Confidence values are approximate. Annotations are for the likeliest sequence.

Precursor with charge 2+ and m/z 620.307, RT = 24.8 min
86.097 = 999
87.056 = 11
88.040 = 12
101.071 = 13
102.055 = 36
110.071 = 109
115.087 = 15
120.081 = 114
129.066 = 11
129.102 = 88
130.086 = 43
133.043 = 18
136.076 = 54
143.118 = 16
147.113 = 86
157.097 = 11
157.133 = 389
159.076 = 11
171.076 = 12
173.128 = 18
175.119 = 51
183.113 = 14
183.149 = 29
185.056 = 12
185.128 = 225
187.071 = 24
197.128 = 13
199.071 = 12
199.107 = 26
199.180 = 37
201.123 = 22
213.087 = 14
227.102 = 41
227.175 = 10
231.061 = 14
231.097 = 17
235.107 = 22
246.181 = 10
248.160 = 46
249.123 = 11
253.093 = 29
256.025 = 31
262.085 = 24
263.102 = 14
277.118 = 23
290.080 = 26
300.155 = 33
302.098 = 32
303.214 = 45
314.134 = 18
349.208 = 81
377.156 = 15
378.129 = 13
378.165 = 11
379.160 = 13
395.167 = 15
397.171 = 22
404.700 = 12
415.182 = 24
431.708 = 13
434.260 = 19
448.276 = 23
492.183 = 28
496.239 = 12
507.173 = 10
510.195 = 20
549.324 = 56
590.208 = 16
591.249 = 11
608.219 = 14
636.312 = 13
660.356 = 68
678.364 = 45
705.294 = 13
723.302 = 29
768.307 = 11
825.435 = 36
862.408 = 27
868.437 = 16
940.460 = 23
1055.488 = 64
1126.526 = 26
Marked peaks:
ion	m/z
y1 +K	147.113
y2 +T	248.160
y3 +T	349.208
y4 +V	448.276
y5 +T	549.324
y6 +E	678.364
y7 +F	825.435
y8 +D	940.460
y9 +D	1055.488
y10 +A	1126.526
b2 +LA	185.128
b3 +D	300.155
b4 +D	415.182
y1-H2O	129.102
y1-NH3	130.086
y6-H2O	660.356
b4-H2O	397.171
a2	157.133
AD-CO internal	159.076
TV-CO internal	173.128
TV-H2O internal	183.113
AD internal	187.071
TV internal	201.123
ET-H2O internal	213.087
DD internal	231.061
ET internal	231.097
DF-CO internal	235.107
FE-CO internal	249.123
DF internal	263.102
FE internal	277.118
ADD internal	302.098
DDF internal	378.129
FET internal	378.165
DDFE internal	507.173
Imm-L/I	86.097
Imm-D	88.040
Imm-E	102.055
Imm-F	120.081
ID: LADDFETVTTK
Confidence: 99%
Formula: C54H86N12O21; Monoisotopic mass: 1238.6030 Da; Intensity explained: 74%; Cleavages seen: 10 of 10; From protein: Probable cytosol aminopeptidase (pepA, B6EMT2); Residues: 210-220; Measured neutral mass: 1238.599 Da; Order not fixed by the main ion series: none
Likely also present: EQHDVGGIAIDNHGC(+57.02)PLPESTVK (4+), giving y2 246.181, b3 395.167, y4 434.260, b4 510.195, b7 723.302

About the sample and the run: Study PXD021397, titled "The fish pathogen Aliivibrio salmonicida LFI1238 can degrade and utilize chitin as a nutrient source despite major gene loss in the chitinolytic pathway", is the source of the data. Organism(s): Aliivibrio salmonicida LFI1238. The study tests whether the fish pathogen Aliivibrio salmonicida LFI1238 can degrade and use chitin despite gene decay in its chitinolytic pathway. Proteomics was done on cultures grown on beta-chitin as the sole carbon source, split into supernatant, cell pellet and substrate-bound fractions, to detect the chitinase and lytic polysaccharide monooxygenases. Sample details: strain: LFI1238; medium: minimal medium with 1% beta-chitin as sole carbon source; time: mid-exponential phase. Enzymatic digestion was performed using trypsin. Instrument: Q Exactive (fragmentation by HCD).